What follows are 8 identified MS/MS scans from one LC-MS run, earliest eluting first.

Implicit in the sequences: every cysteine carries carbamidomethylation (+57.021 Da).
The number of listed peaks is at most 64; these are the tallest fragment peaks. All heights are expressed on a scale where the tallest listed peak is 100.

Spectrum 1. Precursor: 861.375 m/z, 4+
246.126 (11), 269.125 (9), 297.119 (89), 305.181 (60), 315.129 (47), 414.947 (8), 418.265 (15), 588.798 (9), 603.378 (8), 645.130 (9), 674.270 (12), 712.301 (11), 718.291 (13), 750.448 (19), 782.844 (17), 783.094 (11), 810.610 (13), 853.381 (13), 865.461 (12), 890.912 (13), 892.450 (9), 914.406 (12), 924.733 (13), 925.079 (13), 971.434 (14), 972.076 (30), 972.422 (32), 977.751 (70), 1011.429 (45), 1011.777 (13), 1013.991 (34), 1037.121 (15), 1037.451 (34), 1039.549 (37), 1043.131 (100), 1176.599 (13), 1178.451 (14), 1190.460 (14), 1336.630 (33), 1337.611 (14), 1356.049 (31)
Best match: EGQPVCSQRGECLCGQCVCHSSDFGKITGK via the M+1 peak - 90%
Monoisotopic mass: 3440.4788 Da | Protein: Integrin beta-3 (ITGB3, P05106) | Location: 516-545
Assigned peaks: 297.119 (b3-H2O), 305.181 (y3), 315.129 (b3), 418.265 (y4), 588.798 (y11 2+), 603.378 (y6), 750.448 (y7), 853.381 (y15-H2O 2+), 890.912 (y16 2+), 977.751 (y25 3+), 1039.549 (y10), 1043.131 (y27 3+), 1176.599 (y11), 1336.630 (y12)

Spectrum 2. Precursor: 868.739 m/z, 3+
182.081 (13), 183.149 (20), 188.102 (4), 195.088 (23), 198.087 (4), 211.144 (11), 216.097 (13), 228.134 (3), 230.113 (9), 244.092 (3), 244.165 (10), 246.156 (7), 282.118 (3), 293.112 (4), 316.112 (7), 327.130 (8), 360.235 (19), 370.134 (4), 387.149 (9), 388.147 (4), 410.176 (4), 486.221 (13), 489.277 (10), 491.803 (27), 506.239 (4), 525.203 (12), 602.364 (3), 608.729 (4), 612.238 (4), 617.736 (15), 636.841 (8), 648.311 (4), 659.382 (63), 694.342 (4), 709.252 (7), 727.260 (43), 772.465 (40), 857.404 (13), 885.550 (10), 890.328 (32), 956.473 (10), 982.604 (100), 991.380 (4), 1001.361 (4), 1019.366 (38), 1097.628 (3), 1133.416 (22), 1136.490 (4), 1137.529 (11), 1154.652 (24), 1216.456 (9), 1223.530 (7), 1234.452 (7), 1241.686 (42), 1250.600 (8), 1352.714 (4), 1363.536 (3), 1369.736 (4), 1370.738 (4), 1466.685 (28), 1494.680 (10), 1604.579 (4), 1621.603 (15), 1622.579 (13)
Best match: HGSGADSDYENTQSGDPLLGLEGKR via the M+1 peak - 90%
Monoisotopic mass: 2602.1896 Da | Protein: ARF GTPase-activating protein GIT1 (GIT1, Q9Y2X7) | Location: 590-614
Assigned peaks: 183.149 (internal PL-CO), 188.102 (internal NT-CO), 195.088 (b2), 198.087 (internal NT-H2O), 211.144 (internal PL), 216.097 (internal NT), 230.113 (internal TQ), 244.092 (internal EN), 282.118 (b3), 293.112 (internal YE), 360.235 (y3), 388.147 (internal QSGD), 410.176 (b5), 489.277 (y4), 491.803 (y9 2+), 525.203 (b6), 602.364 (y5), 608.729 (b12-H2O 2+), 612.238 (b7), 617.736 (b12 2+), 659.382 (y6), 709.252 (b8-H2O), 727.260 (b8), 772.465 (y7), 885.550 (y8), 890.328 (b9), 982.604 (y9), 991.380 (a10), 1001.361 (b10-H2O), 1019.366 (b10), 1097.628 (y10), 1133.416 (b11), 1154.652 (y11), 1216.456 (b12-H2O), 1234.452 (b12), 1241.686 (y12), 1352.714 (y13-NH3), 1369.736 (y13), 1370.738 (y13 iso1), 1604.579 (b16-NH3), 1621.603 (b16)

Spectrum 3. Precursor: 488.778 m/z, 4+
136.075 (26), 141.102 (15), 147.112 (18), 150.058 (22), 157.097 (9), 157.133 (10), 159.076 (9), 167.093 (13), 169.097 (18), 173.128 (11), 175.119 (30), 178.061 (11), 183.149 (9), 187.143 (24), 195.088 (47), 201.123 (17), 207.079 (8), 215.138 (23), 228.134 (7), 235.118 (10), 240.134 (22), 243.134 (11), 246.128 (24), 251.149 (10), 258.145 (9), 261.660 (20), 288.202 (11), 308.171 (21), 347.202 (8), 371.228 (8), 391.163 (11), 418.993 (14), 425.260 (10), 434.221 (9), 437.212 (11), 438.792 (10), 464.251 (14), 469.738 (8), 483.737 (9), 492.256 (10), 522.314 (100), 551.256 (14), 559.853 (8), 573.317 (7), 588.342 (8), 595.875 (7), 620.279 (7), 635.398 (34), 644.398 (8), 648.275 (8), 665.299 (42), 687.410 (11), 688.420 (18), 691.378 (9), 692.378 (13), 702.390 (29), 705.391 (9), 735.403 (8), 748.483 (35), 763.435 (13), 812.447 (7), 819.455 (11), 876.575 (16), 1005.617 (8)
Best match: GHLENNPALEKLLPHIR via the M+1 peak - 90%
Monoisotopic mass: 1950.0799 Da | Protein: Large ribosomal subunit protein uL10 (RPLP0, P05388) | Location: 67-83
Assigned peaks: 141.102 (internal PA-CO), 167.093 (a2), 169.097 (internal PA), 175.119 (y1), 195.088 (b2), 215.138 (internal LE-CO), 235.118 (internal PH), 240.134 (internal EK-H2O), 243.134 (internal LE), 251.149 (internal HL), 258.145 (internal EK), 261.660 (y4 2+), 288.202 (y2), 308.171 (b3), 371.228 (internal LEK), 425.260 (y3), 437.212 (b4), 438.792 (y7 2+), 522.314 (y4), 551.256 (b5), 559.853 (y9 2+), 635.398 (y5), 648.275 (b6-NH3), 665.299 (b6), 748.483 (y6), 876.575 (y7), 1005.617 (y8)

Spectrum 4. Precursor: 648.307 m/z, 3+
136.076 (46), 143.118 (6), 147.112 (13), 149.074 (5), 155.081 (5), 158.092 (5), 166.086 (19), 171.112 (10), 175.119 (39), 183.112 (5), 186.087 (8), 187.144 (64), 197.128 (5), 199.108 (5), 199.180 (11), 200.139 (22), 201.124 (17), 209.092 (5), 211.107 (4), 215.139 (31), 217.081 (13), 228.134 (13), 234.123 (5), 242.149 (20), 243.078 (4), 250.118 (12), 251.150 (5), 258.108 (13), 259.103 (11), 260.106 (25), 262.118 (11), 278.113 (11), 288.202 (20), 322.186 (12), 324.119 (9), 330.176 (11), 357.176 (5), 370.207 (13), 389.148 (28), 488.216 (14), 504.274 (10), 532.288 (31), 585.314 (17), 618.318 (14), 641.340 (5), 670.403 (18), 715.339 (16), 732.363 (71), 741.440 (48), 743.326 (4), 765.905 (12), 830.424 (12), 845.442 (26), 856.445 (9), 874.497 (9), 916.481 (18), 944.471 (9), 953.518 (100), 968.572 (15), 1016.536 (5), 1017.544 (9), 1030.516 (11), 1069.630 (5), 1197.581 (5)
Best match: MQEVYNFNAINNSEIR via the M+1 peak - 90%
Monoisotopic mass: 1940.9051 Da | Protein: Leukotriene A-4 hydrolase (LTA4H, P09960) | Location: 521-536
Assigned peaks: 136.076 (Imm-Y), 158.092 (y1-NH3), 175.119 (y1), 243.078 (b2-NH3), 260.106 (b2), 288.202 (y2), 357.176 (internal QEV), 389.148 (b3), 488.216 (b4), 504.274 (y4), 618.318 (y5), 715.339 (y6-NH3), 732.363 (y6), 845.442 (y7), 916.481 (y8), 1030.516 (y9)

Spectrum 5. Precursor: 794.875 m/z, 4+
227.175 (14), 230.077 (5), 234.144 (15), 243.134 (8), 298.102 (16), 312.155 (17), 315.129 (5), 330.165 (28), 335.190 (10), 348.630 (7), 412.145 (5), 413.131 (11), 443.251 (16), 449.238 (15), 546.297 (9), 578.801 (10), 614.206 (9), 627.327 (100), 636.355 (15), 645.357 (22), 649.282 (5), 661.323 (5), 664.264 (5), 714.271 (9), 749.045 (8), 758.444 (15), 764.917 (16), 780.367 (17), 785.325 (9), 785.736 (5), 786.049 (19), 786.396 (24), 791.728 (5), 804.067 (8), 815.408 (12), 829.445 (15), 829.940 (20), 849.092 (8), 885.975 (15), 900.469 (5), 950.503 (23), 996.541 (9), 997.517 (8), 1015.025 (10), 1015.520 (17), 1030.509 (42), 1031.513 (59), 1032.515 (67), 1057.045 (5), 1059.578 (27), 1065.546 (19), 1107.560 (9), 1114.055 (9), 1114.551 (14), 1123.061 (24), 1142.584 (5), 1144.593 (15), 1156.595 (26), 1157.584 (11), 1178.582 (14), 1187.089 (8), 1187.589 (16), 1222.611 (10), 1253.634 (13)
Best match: QGEDNSTAQDTEELEKEIREDLPVNTSK via the M+1 peak - 90%
Monoisotopic mass: 3174.4800 Da | Protein: Protein LYRIC (MTDH, Q86UE4) | Location: 452-479
Assigned peaks: 234.144 (y2), 298.102 (b3-NH3), 315.129 (b3), 335.190 (y3), 412.145 (b4-H2O), 413.131 (b4-NH3), 449.238 (y4), 614.206 (b6-NH3), 636.355 (y11 2+), 645.357 (y6), 714.271 (b7-H2O), 749.045 (y19 3+), 758.444 (y7), 764.917 (y13 2+), 791.728 (y20 3+), 815.408 (y21 3+), 829.445 (y14 2+), 829.940 (y14 2+ iso1), 849.092 (y22 3+), 885.975 (y15 2+), 950.503 (y16 2+), 1015.025 (y17 2+), 1015.520 (y17 2+ iso1), 1057.045 (y18-NH3 2+), 1065.546 (y18 2+), 1114.055 (y19-H2O 2+), 1114.551 (y19-NH3 2+), 1123.061 (y19 2+), 1178.582 (y20-NH3 2+), 1187.089 (y20 2+), 1187.589 (y20 2+ iso1), 1222.611 (y21 2+)

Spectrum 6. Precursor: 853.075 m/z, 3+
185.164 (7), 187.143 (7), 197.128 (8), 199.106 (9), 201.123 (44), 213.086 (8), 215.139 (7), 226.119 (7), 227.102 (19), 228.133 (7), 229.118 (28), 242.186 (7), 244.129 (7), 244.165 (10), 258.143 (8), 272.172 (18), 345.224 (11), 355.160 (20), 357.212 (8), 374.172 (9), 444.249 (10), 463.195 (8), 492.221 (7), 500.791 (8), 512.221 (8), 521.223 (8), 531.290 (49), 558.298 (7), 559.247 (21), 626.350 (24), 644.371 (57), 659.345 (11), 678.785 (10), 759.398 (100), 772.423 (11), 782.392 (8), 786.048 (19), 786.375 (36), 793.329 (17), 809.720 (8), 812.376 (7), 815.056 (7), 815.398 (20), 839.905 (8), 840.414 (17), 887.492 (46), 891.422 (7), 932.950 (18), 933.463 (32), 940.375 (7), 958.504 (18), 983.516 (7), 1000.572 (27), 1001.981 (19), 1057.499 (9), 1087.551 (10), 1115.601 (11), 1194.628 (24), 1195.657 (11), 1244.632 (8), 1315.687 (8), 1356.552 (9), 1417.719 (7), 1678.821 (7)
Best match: ISPEQ[+0.9840]HWDFTAEDLKDLGEIGR - 90%; ISPEQHWDFTAEDLKDLGEIGR via the M+1 peak - 10%
A deamidated peptide is hard to tell from a heavier isotope of the unmodified one.
Monoisotopic mass: 2556.2132 Da | Protein: Dual specificity mitogen-activated protein kinase kinase 4 (MAP2K4, P45985) | Location: 89-110
Assigned peaks for the leading candidate: 199.106 (internal PE-CO), 201.123 (b2), 227.102 (internal PE), 229.118 (internal DL), 242.186 (internal LK), 244.129 (internal KD), 345.224 (y3), 357.212 (internal DLK), 444.249 (y8 2+), 500.791 (y9 2+), 531.290 (y5), 558.298 (y10 2+), 626.350 (y6-H2O), 644.371 (y6), 759.398 (y7), 782.392 (y14 2+), 786.375 (y20 3+), 839.905 (y15 2+), 887.492 (y8), 932.950 (y16 2+), 1000.572 (y9), 1057.499 (y18-NH3 2+), 1115.601 (y10), 1244.632 (y11), 1315.687 (y12), 1678.821 (y15)

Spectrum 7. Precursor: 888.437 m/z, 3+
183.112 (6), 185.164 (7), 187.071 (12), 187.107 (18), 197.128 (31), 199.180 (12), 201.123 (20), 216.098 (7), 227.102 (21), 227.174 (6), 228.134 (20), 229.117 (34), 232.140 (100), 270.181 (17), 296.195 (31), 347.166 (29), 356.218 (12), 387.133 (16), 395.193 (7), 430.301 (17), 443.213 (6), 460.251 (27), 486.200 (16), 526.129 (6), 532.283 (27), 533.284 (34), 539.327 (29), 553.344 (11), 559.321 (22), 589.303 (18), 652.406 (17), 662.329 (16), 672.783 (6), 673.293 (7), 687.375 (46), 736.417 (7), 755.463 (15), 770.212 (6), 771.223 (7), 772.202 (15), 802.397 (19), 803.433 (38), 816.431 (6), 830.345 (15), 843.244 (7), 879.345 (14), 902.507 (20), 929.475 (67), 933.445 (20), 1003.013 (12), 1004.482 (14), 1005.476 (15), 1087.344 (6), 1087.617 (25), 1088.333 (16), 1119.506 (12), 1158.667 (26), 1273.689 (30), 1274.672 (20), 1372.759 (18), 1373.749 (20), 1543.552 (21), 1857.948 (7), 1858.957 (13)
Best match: IDVDTN[+0.9840]FPECVVDAGKVTLGTQQR - 85%; IDVDTNFPECVVDAGKVTLGTQQR via the M+1 peak - 10%
A deamidated peptide is hard to tell from a heavier isotope of the unmodified one.
Monoisotopic mass: 2662.2908 Da | Protein: Schlafen family member 5 (SLFN5, Q08AF3) | Location: 5-28
Assigned peaks for the leading candidate: 201.123 (a2), 229.117 (b2), 387.133 (internal PEC), 443.213 (b4), 486.200 (internal PECV), 532.283 (y4), 589.303 (y5), 736.417 (y14 2+), 803.433 (y7), 816.431 (y15 2+), 902.507 (y8), 929.475 (y17 2+), 1003.013 (y18 2+), 1087.617 (y10), 1158.667 (y11), 1273.689 (y12), 1372.759 (y13), 1857.948 (y17), 1858.957 (y17 iso1)

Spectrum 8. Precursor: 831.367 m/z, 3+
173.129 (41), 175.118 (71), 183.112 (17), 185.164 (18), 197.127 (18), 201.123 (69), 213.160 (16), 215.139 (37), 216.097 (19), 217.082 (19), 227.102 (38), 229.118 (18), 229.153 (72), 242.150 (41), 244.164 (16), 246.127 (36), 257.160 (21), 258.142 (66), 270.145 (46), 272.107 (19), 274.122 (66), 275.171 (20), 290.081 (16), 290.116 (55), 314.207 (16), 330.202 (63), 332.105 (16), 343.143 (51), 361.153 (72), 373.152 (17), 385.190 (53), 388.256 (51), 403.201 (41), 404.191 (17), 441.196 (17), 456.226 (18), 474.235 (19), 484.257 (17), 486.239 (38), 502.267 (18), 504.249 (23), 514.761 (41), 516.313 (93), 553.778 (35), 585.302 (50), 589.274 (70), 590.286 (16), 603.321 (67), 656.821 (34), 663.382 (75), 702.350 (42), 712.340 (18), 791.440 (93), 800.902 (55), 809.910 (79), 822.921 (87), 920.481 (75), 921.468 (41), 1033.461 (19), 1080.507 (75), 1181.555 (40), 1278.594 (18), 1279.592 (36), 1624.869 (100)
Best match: LCSLLDSEDYN[+0.9840]TCEGAFGALQK - 95%
Monoisotopic mass: 2491.0883 Da | Protein: Transportin-1 (TNPO1, Q92973) | Location: 141-162
Assigned peaks: 242.150 (internal GAL), 246.127 (a2), 257.160 (y2-H2O), 258.142 (y2-NH3), 274.122 (b2), 275.171 (y2), 314.207 (internal SLL), 332.105 (internal DSE), 343.143 (b3-H2O), 361.153 (b3), 388.256 (y3), 456.226 (b4-H2O), 474.235 (b4), 516.313 (y5), 663.382 (y6), 702.350 (b6), 791.440 (y8), 920.481 (y9), 1033.461 (b9), 1080.507 (y10), 1181.555 (y11), 1278.594 (y12-H2O)

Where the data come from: Source organism: Homo sapiens. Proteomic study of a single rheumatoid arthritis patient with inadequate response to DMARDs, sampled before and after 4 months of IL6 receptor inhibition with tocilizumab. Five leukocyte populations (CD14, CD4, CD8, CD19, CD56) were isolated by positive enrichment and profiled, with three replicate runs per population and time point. Conditions of this sample: clinical group: rheumatoid arthritis; material: CD4+ T cells; treatment: tocilizumab; time: 4 months; method: LC-MS/MS Q Exactive. Proteins were digested with trypsin. Note that fragmentation was by HCD.